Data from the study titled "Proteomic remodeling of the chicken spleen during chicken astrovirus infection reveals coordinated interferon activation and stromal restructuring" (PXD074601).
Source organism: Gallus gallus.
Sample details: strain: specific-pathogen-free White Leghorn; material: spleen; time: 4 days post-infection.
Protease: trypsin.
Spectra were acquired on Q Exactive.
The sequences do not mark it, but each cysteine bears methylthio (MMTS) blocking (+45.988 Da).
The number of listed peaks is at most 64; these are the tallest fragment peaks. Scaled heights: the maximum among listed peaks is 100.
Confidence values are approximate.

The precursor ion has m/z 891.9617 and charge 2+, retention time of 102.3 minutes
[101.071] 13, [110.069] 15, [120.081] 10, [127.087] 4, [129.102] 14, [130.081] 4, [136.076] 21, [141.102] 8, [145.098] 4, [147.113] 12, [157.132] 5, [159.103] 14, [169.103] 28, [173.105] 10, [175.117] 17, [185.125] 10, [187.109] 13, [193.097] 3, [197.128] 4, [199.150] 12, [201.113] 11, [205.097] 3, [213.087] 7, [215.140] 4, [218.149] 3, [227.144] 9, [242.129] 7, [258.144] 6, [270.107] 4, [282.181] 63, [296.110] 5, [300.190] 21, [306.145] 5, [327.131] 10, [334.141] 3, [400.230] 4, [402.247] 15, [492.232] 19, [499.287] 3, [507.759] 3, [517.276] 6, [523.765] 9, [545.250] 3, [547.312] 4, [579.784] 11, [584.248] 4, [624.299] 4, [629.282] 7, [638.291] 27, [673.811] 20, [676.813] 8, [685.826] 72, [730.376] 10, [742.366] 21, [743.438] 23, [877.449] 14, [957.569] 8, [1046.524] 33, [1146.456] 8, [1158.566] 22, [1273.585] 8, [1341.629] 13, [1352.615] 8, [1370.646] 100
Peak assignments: 110.07 = imm. H; 120.08 = imm. F; 175.12 = y1; 187.11 = b2; 213.09 = PD internal; 282.18 = b3-H2O; 300.19 = b3; 402.25 = y3; 507.76 = y8^2; 517.28 = y4; 579.78 = y10^2; 676.81 = y12-H2O^2; 685.83 = y12^2; 730.38 = y6; 742.37 = y13^2; 877.45 = y7; 1158.57 = y10; 1273.59 = y11; 1352.62 = y12-H2O; 1370.65 = y12
Best candidate: VSILPDSGHFNVDNIR
How sure: confident
Formula: C78H123N23O25
Theoretical neutral mass: 1781.9060 Da
Mass error: +1.6 ppm
Protein match: T-complex protein 1 subunit theta (CCT8, Q6EE31)
Species: Gallus gallus
Cleavage: one end was not made by the enzyme